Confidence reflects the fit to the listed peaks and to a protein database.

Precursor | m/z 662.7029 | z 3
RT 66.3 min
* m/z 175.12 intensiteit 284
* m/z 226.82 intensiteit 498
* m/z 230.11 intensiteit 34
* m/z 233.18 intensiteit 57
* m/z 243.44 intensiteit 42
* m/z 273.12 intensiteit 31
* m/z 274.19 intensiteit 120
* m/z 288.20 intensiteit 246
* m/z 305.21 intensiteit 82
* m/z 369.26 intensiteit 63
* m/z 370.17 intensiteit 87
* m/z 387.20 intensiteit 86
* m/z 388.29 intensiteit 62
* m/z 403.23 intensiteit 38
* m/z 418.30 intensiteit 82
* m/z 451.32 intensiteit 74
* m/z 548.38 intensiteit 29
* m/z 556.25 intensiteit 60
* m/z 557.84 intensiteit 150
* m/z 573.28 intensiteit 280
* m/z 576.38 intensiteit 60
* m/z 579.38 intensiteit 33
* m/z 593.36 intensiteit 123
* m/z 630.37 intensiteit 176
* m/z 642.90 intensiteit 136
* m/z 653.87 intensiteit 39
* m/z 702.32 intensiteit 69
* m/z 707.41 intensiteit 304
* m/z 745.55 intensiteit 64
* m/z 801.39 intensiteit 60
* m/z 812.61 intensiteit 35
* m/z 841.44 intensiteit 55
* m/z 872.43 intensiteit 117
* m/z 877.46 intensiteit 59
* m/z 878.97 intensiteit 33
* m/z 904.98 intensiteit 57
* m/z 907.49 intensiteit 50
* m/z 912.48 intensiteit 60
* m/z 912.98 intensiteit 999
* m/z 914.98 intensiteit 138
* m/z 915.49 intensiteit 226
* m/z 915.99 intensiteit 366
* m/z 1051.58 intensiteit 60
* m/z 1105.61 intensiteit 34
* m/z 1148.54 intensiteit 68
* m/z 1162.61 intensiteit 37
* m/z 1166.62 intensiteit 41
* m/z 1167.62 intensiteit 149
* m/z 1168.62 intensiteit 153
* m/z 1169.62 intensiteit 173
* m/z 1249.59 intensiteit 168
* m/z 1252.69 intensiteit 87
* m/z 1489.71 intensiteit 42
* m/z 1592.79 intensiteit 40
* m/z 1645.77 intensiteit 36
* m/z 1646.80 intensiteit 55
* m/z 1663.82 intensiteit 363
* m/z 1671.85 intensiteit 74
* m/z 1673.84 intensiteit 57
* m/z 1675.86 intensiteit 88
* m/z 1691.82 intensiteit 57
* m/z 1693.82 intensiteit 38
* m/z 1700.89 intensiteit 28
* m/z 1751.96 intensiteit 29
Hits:
* (+304.21)-K(+304.21)TFEAVEWPDR (99%)
Modified residues: a TMTpro tag on the N-terminus and a TMTpro tag on K1
Molecular formula: C79[13C]14H142N18[15N]4O25
Explained intensity: 29%
Cleavages seen: 8 of 10
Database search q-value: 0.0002
Taxon: Bdellovibrio bacteriovorus
Measured neutral mass: 1985.087 Da
Stretches of unproven order: F3-E4, P9-D10
Annotated peaks: 175.12 (y1), 387.20 (y3), 573.28 (y4), 702.32 (y5), 801.39 (y6), 872.43 (y7), 1148.54 (y9), 1249.59 (y10), 369.26 (b1^2+), 557.84 (b4^2+), 593.36 (b5^2+), 642.90 (b6^2+), 707.41 (b7^2+), 273.12 (y2-NH3), 370.17 (y3-NH3), 556.25 (y4-NH3), 305.21 (tag ion)

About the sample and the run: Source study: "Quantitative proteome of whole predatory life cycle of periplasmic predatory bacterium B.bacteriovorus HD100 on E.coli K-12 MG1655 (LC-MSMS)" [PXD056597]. The origin of the sample is Bdellovibrio bacteriovorus HD100. Conditions of this sample: strain: HD100 and K-12 MG1655; material: cell pellet; genotype: wild type; medium: Ca/HEPES buffer. The proteins had been digested by trypsin. The spectra were recorded on Orbitrap Fusion Lumos.